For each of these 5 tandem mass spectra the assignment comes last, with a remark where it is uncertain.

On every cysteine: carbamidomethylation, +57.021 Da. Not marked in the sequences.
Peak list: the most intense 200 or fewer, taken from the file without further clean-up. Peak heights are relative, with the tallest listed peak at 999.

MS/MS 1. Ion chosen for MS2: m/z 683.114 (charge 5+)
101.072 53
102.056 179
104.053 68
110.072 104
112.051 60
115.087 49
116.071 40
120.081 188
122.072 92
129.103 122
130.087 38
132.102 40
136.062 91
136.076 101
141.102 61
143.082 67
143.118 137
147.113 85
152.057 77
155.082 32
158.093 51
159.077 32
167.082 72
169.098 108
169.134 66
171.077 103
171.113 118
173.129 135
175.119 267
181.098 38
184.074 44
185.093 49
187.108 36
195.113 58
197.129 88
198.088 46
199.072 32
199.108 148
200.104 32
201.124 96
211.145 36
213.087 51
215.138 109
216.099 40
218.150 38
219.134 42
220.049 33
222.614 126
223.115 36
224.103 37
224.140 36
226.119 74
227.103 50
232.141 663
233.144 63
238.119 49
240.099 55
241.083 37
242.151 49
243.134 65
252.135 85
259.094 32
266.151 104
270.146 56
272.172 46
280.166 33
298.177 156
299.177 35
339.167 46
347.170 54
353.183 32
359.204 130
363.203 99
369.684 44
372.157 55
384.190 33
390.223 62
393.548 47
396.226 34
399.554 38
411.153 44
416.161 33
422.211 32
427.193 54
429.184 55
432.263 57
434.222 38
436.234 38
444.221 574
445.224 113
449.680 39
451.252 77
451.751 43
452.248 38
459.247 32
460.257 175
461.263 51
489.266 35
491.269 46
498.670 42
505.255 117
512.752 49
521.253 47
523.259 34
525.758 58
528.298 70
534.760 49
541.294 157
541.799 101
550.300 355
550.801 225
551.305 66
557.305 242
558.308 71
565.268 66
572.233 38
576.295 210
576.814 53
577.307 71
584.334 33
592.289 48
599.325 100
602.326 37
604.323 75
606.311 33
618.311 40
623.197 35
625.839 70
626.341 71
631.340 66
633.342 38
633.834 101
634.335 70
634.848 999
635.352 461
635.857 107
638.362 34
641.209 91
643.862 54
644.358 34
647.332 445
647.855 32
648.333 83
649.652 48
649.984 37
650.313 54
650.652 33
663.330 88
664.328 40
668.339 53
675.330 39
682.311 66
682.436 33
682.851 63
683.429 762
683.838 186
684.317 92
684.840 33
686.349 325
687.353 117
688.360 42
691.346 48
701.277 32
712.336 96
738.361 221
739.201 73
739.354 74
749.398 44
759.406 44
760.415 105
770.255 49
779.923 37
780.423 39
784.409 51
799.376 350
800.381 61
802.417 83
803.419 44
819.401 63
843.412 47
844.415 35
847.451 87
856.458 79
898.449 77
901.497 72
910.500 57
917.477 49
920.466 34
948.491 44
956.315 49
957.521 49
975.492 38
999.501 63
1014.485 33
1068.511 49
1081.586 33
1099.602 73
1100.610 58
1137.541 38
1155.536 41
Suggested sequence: not identified
Precursor neutral mass: 3410.534 Da

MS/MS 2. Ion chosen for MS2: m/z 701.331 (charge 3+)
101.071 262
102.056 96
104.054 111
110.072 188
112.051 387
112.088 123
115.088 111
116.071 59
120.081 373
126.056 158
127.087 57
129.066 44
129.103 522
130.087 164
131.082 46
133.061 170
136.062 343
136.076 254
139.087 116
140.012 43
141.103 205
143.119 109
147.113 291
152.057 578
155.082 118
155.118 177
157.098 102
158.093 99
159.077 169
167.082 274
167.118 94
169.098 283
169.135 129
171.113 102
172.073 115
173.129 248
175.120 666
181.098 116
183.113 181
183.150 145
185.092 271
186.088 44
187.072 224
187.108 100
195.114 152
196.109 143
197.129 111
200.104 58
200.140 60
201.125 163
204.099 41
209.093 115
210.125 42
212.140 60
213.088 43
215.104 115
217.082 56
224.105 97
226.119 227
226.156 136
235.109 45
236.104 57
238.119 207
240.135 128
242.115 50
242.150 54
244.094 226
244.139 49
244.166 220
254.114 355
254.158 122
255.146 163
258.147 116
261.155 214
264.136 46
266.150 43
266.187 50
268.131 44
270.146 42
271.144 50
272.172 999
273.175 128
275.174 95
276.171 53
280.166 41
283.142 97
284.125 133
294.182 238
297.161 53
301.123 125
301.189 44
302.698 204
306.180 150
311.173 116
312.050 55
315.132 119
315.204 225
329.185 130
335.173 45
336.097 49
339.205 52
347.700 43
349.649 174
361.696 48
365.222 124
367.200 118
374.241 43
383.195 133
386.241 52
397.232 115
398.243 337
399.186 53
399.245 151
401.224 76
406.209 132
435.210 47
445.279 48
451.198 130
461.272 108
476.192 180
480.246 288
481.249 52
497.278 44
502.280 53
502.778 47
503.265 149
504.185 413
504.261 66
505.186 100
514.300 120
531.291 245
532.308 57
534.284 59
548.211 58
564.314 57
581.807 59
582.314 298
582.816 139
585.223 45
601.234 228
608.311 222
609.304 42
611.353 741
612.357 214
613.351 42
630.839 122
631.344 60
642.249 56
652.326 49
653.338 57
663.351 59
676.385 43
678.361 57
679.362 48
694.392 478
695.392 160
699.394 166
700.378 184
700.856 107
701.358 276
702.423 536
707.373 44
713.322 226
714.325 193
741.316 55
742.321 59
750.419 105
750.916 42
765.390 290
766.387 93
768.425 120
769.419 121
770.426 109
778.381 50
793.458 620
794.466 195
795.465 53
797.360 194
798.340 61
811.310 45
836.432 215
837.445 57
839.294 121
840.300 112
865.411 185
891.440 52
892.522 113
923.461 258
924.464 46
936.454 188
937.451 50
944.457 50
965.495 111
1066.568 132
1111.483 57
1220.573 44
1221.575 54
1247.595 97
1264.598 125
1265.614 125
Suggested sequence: APS(+79.97)PAPPVADQVVT(+79.97)PIEPR via the M+1 peak
ID confidence: near certain
Bond coverage: 11 of 18 | Precursor neutral mass: 2100.971 Da (M+1 peak) | Residues the ladder does not order: A1-P2, P4-A5, P7-V8, A9-Q11, V13-T14, I16-E17
Fragment annotation:
- Imm-Q, 101.071
- Imm-E, 102.056
- Imm-R-NH3, 112.088
- a2, 141.103
- y1-NH3, 158.093
- b2, 169.098
- y1, 175.120
- b3-H3PO4, 238.119
- y2-H2O, 254.158
- y2-NH3, 255.146
- internal PAP, 266.150
- y2, 272.172
- y2 M+1, 273.175
- internal PPV, 294.182
- y5++, 306.180
- internal ADQ, 315.132
- b4-H3PO4, 335.173
- b3, 336.097
- y6-H3PO4++, 347.700
- internal APPV, 365.222
- internal PVAD, 383.195
- y7-H3PO4++, 397.232
- b5-H3PO4, 406.209
- a5, 476.192
- internal PPVAD, 480.246
- internal PPVAD M+1, 481.249
- y4-NH3, 497.278
- b6-H3PO4, 503.265
- b5, 504.185
- b6-H3PO4 M+1, 504.261
- b5 M+1, 505.186
- y4, 514.300
- b6, 601.234
- internal PPVADQ, 608.311
- internal PPVADQ M+1, 609.304
- y5, 611.353
- y5 M+1, 612.357
- y5 M+2, 613.351
- y6-H3PO4, 694.392
- y6-H3PO4 M+1, 695.392
- y14-H3PO4++, 750.419
- y14-H3PO4++ M+1, 750.916
- y7-H3PO4, 793.458
- y7-H3PO4 M+1, 794.466
- y7-H3PO4 M+2, 795.465
- b8, 797.360
- y7, 891.440
- y8-H3PO4, 892.522
- b11, 1111.483

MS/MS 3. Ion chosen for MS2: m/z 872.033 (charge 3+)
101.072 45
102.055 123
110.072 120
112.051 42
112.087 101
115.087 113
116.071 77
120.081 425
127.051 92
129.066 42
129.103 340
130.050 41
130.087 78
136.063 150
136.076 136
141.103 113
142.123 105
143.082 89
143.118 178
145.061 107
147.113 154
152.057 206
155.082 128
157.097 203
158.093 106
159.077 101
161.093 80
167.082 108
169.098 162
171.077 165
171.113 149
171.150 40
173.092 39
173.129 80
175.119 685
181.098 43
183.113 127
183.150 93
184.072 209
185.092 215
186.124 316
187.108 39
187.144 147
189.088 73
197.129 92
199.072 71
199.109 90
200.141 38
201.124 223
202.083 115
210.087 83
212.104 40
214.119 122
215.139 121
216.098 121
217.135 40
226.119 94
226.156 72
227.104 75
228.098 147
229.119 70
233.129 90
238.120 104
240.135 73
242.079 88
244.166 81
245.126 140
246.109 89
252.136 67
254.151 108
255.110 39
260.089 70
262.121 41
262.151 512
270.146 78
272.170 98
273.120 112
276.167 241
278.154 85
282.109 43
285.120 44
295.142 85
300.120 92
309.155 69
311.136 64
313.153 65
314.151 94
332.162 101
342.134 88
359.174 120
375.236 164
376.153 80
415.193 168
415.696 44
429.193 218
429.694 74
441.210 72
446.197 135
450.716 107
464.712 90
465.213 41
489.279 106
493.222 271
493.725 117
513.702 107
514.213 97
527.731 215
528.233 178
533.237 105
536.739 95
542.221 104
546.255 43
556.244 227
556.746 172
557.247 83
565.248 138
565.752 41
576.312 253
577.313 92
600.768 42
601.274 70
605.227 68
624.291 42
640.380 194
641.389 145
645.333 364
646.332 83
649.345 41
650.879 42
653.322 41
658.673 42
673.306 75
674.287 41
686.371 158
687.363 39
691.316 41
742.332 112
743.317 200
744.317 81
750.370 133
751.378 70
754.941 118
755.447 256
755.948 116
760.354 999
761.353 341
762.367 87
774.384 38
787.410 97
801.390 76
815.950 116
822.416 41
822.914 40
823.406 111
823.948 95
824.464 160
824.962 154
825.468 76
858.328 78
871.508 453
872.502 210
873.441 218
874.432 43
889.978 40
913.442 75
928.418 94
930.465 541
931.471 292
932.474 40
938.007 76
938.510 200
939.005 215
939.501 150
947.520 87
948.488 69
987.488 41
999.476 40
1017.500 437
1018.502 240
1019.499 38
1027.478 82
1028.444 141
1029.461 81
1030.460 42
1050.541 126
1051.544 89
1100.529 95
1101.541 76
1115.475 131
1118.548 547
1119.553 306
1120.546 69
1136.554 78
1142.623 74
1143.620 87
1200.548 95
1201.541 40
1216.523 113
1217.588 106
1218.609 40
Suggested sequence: no confident match
Precursor neutral mass: 2613.077 Da

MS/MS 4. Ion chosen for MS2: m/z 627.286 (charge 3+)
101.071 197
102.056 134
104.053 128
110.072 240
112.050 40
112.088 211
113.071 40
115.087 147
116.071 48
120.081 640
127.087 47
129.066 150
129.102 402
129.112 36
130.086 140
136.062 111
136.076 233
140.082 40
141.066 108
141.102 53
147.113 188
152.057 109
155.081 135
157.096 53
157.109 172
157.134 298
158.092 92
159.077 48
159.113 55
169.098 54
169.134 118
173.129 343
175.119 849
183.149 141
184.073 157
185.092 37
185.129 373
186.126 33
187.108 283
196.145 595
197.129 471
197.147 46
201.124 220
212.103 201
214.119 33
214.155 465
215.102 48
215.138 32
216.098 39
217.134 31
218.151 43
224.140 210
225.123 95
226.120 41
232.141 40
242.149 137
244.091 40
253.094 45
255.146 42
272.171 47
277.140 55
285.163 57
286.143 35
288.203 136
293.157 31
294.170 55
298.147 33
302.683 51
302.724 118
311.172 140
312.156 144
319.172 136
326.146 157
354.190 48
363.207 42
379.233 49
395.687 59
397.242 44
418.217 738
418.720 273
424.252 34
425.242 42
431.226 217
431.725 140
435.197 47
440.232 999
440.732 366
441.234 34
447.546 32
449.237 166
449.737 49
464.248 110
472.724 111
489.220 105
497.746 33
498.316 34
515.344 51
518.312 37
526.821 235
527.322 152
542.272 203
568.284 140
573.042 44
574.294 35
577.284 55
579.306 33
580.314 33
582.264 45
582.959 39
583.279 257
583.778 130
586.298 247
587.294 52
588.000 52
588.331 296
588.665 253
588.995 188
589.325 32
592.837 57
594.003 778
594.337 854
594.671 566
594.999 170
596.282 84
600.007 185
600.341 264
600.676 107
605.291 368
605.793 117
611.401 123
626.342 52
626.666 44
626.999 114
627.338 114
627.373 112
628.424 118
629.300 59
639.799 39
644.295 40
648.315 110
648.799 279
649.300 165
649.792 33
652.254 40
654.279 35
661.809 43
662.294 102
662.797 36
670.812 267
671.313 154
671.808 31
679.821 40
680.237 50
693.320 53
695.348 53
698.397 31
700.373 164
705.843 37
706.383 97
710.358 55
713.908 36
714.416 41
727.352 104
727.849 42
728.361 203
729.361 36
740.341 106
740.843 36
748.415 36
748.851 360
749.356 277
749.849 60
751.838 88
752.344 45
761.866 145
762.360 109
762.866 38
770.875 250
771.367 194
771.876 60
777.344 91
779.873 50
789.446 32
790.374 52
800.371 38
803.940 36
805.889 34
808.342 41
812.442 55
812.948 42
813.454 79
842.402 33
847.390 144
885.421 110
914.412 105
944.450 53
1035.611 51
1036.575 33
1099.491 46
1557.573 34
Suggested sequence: QLSLMSQDHRPTS(+79.97)SGR
ID confidence: likely
Alternative assignments: QLSLMSQDHRPT(+79.97)SSGR (long shot)
Positional isomers that this scan does not fully resolve.
Precursor neutral mass: 1878.836 Da
Fragment annotation (top candidate):
- a1, 101.071
- Imm-M, 104.053
- Imm-H, 110.072
- Imm-R-NH3, 112.088
- Imm-R, 129.112
- y1-H2O, 157.109
- y1-NH3, 158.092
- y1, 175.119
- a2, 214.155
- b2-H2O, 224.140
- b2-NH3, 225.123
- y2, 232.141
- b2, 242.149
- b3-H2O, 311.172
- b3-NH3, 312.156
- y3, 319.172
- b4-H2O, 424.252
- b4-NH3, 425.242
- y8-H3PO4++, 440.232
- y8-H3PO4++ M+1, 440.732
- y8-H3PO4++ M+2, 441.234
- y8++, 489.220
- y9-H3PO4++, 497.746
- y6-H3PO4, 586.298
- y6-H3PO4 M+1, 587.294
- y11-H3PO4++, 605.291
- y11-H3PO4++ M+1, 605.793
- y11++, 654.279
- y12-H3PO4++, 670.812
- y12-H3PO4++ M+1, 671.313
- y12-H3PO4++ M+2, 671.808
- y13-H3PO4++, 727.352
- y13-H3PO4++ M+1, 727.849
- y14-H3PO4++, 770.875
- y14-H3PO4++ M+1, 771.367
- y14-H3PO4++ M+2, 771.876
- b8-H2O, 885.421

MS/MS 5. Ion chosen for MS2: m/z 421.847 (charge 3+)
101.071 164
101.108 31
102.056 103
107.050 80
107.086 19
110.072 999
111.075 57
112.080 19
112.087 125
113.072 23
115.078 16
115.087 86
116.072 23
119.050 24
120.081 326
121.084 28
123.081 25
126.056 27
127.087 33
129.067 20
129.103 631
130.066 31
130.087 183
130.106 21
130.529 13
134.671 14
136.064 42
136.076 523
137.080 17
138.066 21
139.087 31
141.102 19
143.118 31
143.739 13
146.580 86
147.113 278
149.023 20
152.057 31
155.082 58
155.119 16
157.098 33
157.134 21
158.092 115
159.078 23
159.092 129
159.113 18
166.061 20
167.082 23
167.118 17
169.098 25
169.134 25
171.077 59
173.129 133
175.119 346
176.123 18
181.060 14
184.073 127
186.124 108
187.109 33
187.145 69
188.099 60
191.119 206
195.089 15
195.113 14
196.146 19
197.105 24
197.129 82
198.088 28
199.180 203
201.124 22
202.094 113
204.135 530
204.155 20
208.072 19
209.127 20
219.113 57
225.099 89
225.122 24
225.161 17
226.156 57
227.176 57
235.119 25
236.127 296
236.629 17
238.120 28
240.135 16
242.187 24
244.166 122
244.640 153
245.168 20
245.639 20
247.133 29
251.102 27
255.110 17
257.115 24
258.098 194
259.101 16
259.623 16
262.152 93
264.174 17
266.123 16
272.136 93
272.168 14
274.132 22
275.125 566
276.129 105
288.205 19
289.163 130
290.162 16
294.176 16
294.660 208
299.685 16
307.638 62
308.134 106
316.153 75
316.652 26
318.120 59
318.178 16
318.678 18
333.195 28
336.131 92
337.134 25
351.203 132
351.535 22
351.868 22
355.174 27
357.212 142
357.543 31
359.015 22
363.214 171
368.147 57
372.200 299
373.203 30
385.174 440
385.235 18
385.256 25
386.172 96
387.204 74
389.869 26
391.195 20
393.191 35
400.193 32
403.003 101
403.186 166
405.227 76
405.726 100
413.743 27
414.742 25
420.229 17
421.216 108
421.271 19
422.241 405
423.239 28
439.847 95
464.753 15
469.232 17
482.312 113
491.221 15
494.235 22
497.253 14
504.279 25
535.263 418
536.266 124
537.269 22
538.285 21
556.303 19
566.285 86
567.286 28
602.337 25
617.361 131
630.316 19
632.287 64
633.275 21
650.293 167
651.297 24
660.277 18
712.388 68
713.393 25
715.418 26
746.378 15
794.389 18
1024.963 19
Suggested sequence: HHQLDYT(+79.97)NR
ID confidence: near certain
Bond coverage: 5 of 8 | Precursor neutral mass: 1262.519 Da | Residues the ladder does not order: L4-D5, Y6-T7
Fragment annotation:
- Imm-Q, 101.071
- Imm-H, 110.072
- Imm-H M+1, 111.075
- Imm-R-NH3, 112.087
- Imm-Y, 136.076
- Imm-Y M+1, 137.080
- b2++, 138.066
- y1-NH3, 158.092
- y1, 175.119
- y1 M+1, 176.123
- b3++, 202.094
- a2, 247.133
- b2-H2O, 257.115
- y2-NH3, 272.136
- b2, 275.125
- b2 M+1, 276.129
- y2, 289.163
- y2 M+1, 290.162
- b5-NH3++, 307.638
- b5++, 316.153
- b5++ M+1, 316.652
- y3-H3PO4, 372.200
- y3-H3PO4 M+1, 373.203
- b3-H2O, 385.174
- b3-H2O M+1, 386.172
- b3, 403.186
- internal HQLD, 494.235
- y4-H3PO4, 535.263
- y4-H3PO4 M+1, 536.266
- y4-H3PO4 M+2, 537.269
- y5-H3PO4, 650.293
- y5-H3PO4 M+1, 651.297

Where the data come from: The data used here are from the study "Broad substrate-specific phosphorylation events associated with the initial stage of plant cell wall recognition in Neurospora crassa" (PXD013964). The material is from Neurospora crassa. Mycelia lysed, reduced, alkylated, trypsin digested, C18 desalted; 200 µg peptides enriched for phosphopeptides by Fe3+-NTA IMAC; label-free LC-MS/MS on Q Exactive (HF) for global and phospho-proteome.